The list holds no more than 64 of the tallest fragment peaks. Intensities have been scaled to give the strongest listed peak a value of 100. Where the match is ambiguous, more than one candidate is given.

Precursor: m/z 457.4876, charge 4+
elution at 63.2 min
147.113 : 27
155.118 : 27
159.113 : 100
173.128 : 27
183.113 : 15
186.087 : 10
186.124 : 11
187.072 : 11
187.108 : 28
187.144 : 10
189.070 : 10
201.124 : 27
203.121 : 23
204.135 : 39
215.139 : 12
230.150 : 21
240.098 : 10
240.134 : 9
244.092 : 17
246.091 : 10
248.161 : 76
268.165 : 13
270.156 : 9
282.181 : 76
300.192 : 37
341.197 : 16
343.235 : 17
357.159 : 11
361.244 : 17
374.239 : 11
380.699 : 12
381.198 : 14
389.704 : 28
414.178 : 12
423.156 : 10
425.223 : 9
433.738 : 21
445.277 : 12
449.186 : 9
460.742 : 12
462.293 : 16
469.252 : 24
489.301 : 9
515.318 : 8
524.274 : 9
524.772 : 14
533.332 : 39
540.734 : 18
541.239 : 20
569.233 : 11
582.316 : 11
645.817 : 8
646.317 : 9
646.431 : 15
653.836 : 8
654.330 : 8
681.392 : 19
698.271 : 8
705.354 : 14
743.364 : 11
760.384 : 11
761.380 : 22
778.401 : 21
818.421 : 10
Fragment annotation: y1 (147.113), y2 (248.161), y3 (361.244), y4 (462.293), y5 (533.332), b2 (201.124), b3 (300.192), b7 (698.271), y2-H2O (230.150), y3-H2O (343.235), y5-H2O (515.318), b2-H2O (183.113), b3-H2O (282.181), a2 (173.128), int(MGG) (246.091)
What it could be:
1) ISVMGGEQAANVLATITK, carrying an aluminium ion in place of three protons (+23.958 Da) at an undetermined site (40%)
2) something unlisted (60%)
Precursor neutral mass: 1825.921 Da

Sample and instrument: The sample under study is from Homo sapiens. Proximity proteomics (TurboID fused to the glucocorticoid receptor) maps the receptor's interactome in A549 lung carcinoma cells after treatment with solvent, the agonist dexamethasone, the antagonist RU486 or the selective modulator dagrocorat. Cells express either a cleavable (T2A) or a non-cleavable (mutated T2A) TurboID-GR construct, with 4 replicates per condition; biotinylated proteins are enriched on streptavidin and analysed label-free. Sample details: strain: A549; material: cells; extract: streptavidin pull-down of biotinylated proteins. Cleavage enzyme: trypsin. Data were collected with HCD fragmentation on Q Exactive HF.